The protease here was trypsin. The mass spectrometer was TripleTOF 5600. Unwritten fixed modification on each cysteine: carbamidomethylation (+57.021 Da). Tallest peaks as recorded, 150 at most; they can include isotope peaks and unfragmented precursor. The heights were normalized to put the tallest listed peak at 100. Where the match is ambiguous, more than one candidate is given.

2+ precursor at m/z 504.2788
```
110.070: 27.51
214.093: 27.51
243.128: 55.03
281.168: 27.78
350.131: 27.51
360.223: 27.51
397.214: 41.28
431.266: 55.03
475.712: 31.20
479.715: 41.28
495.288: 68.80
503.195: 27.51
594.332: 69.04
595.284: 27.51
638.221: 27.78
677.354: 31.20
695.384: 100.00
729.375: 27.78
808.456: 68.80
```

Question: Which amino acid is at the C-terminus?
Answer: K, that is, lysine.

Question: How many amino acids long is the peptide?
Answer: Residues: 9.

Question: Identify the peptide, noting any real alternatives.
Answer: QALTYAVNK
How sure: confident
Alternative assignments: n/a

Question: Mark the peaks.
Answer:
360.22,y3
397.21,b4-NH3
431.27,y4
495.29,parent-H2O++
594.33,y5
677.35,y6-H2O
695.38,y6
808.46,y7

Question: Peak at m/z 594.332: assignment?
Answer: That peak, m/z 594.332, is y5: the last 5 residues (YAVNK), charge 1+.

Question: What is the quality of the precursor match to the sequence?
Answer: The deviation from the calculated m/z of 504.2796 is -1.7 ppm.

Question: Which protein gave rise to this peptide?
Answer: Dipeptide-binding protein (dppA, P23847), residues 311 to 319.